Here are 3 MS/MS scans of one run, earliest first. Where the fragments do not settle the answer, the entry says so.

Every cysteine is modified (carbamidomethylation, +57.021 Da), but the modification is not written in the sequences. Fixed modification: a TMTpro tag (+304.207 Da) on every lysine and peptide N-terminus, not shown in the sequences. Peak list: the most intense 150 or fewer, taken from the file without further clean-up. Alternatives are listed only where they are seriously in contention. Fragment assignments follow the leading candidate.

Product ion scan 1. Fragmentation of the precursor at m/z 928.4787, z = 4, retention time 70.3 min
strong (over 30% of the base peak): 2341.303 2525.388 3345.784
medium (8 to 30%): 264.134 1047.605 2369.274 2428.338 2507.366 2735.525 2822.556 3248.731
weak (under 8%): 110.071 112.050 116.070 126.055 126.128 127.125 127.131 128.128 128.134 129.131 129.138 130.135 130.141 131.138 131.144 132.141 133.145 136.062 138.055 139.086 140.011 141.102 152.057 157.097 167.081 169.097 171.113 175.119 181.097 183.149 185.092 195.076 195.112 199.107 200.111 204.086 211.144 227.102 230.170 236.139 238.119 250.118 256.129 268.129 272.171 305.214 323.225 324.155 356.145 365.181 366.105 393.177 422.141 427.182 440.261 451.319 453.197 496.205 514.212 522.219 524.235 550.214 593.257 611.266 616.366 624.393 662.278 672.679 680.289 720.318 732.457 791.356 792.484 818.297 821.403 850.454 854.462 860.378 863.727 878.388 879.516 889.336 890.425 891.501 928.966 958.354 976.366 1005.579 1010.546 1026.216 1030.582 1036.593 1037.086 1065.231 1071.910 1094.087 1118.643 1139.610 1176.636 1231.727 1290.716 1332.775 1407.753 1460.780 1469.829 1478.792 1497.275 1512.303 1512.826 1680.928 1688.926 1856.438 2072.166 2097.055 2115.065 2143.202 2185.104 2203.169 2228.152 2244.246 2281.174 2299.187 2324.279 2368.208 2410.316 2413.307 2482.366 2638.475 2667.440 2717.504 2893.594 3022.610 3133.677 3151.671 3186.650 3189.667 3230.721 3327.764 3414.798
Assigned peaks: y1+ at 175.119, y2+ at 272.171, y5+ at 624.393, y7+ at 792.484, y8+ at 879.516, y8++ at 440.261, y10+ at 1047.605, y11+ at 1118.643, y12+ at 1231.727, y12++ at 616.366, y13+ at 1332.775, y14+ at 1469.829, y16+ at 1680.928, y10-NH3+ at 1030.582, y20-NH3++ at 1010.546, y22-H2O+ at 2203.169, y24-H2O+ at 2413.307, immonium H at 110.071, cleaved tag at 305.214, tag reporter at 126.128, tag reporter at 127.125, tag reporter at 127.131, tag reporter at 128.128, tag reporter at 128.134, tag reporter at 129.131, tag reporter at 129.138, tag reporter at 130.135, tag reporter at 130.141, tag reporter at 131.138, tag reporter at 131.144, tag reporter at 132.141, tag reporter at 133.145
Proposed peptide: TPS[+79.9663]PPEEASPLPSPTASPNHTLAPASPAPVRPR 30%; else TPSPPEEASPLPS[+79.9663]PTASPNHTLAPASPAPVRPR 20%; else TPSPPEEASPLPSPTAS[+79.9663]PNHTLAPASPAPVRPR 15%; else TPSPPEEAS[+79.9663]PLPSPTASPNHTLAPASPAPVRPR 15%

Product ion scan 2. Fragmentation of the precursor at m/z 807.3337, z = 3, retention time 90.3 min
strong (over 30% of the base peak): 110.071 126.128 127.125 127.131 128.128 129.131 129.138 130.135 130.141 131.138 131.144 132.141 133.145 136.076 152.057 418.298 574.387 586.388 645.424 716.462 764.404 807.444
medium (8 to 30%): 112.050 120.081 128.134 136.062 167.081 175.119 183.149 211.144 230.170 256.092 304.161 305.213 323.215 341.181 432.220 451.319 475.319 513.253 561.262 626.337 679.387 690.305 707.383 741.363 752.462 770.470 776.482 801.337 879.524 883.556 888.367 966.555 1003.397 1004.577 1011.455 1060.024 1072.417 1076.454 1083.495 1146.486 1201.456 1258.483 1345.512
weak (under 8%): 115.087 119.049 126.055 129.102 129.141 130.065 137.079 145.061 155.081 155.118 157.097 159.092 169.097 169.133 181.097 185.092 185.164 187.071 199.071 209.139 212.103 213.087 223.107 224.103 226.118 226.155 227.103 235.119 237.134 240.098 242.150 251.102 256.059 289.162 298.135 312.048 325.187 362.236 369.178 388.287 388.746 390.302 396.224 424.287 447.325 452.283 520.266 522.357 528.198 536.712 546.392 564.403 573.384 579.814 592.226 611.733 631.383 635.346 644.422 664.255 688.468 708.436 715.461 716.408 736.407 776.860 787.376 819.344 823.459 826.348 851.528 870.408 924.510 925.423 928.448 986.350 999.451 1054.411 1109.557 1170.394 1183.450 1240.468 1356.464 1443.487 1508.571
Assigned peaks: y1+ at 175.119, y2+ at 304.161, y3+ at 432.220, y4+ at 561.262, y5+ at 690.305, y6+ at 819.344, y7+ at 986.350, b1+ at 362.236, b2+ at 475.319, b3+ at 574.387, b4+ at 645.424, b5+ at 716.462, b6+ at 879.524, b7+ at 966.555, y7-H3PO4+ at 888.367, y8-H3PO4+ at 1003.397, y9-H3PO4+ at 1170.394, y11-H3PO4+ at 1356.464, y12-H3PO4+ at 1443.487, a2+ at 447.325, a3+ at 546.392, a5+ at 688.468, a6+ at 851.528, precursor-H2O+++ at 801.337, internal VAA at 242.150, immonium Y at 136.076, cleaved tag at 305.213, tag reporter at 126.128, tag reporter at 127.125, tag reporter at 127.131, tag reporter at 128.128, tag reporter at 128.134, tag reporter at 129.131, tag reporter at 129.138, tag reporter at 129.141, tag reporter at 130.135, tag reporter at 130.141, tag reporter at 131.138, tag reporter at 131.144, tag reporter at 132.141, tag reporter at 133.145, immonium Y iso1 at 137.079
Proposed peptide: GLVAAYSGES[+79.9663]DS[+79.9663]EEEQER 95%
Mass error: +0.1 ppm | Explained intensity: 51% | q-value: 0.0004

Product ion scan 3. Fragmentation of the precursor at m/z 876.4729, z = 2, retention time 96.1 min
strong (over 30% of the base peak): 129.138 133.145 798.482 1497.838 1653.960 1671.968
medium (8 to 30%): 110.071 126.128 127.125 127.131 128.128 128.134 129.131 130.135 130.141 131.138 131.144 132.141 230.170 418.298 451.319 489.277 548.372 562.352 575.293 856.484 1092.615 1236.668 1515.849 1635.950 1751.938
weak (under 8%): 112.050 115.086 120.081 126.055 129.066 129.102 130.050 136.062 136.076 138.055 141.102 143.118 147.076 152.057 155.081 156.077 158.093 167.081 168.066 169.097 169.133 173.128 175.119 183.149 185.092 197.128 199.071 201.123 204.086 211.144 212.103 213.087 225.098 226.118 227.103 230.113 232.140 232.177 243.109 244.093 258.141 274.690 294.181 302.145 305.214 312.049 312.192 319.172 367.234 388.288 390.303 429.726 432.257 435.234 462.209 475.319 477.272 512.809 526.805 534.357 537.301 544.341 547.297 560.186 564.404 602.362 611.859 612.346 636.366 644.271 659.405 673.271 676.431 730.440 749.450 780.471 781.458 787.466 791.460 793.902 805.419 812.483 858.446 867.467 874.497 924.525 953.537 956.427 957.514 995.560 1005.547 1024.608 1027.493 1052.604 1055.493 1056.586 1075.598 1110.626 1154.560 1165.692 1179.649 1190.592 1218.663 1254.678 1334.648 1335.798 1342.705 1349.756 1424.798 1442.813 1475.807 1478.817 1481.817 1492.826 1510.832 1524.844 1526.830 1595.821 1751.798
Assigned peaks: y1+ at 175.119, y2+ at 232.140, y3+ at 319.172, y4+ at 432.257, y5+ at 489.277, y6+ at 602.362, y8+ at 798.482, y12+ at 1190.592, y14+ at 1334.648, b1+ at 418.298, b2+ at 475.319, b3+ at 562.352, b4+ at 659.405, b5+ at 730.440, b6+ at 787.466, y1-NH3+ at 158.093, y3-NH3+ at 302.145, y8-H2O+ at 780.471, y8-NH3+ at 781.458, y10-H3PO4+ at 924.525, y11-H3PO4+ at 995.560, y12-H3PO4+ at 1092.615, y13-H3PO4+ at 1179.649, y14-H3PO4+ at 1236.668, b3-H2O+ at 544.341, b7-H3PO4+ at 856.484, b8-H3PO4+ at 953.537, b9-H3PO4+ at 1052.604, b10-H3PO4+ at 1165.692, b12-H3PO4+ at 1335.798, a1+ at 390.303, a3+ at 534.357, precursor-H2O++ at 867.467, precursor+ at 1751.938, internal PAG at 226.118, internal PVLG at 367.234, cleaved tag at 305.214, tag reporter at 126.128, tag reporter at 127.125, tag reporter at 127.131, tag reporter at 128.128, tag reporter at 128.134, tag reporter at 129.131, tag reporter at 129.138, tag reporter at 130.135, tag reporter at 130.141, tag reporter at 131.138, tag reporter at 131.144, tag reporter at 132.141, tag reporter at 133.145
Proposed peptide: LGSPAGS[+79.9663]PVLGISGR 99%
Mass error: +0.5 ppm | Explained intensity: 54% | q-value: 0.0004

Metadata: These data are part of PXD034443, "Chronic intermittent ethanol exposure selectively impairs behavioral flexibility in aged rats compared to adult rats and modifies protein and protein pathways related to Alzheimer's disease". The sample material stems from Rattus norvegicus. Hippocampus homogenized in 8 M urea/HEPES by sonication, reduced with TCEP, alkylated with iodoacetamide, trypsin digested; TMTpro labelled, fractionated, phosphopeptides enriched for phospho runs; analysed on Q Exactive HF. Recorded for this sample: material: hippocampus; time: young adult (8 weeks old at start); extract: phosphopeptide enrichment; tmt mix: ethanol gavage and water gavage rats; fraction: 10. The digesting enzyme was trypsin. The instrument used was Q Exactive HF.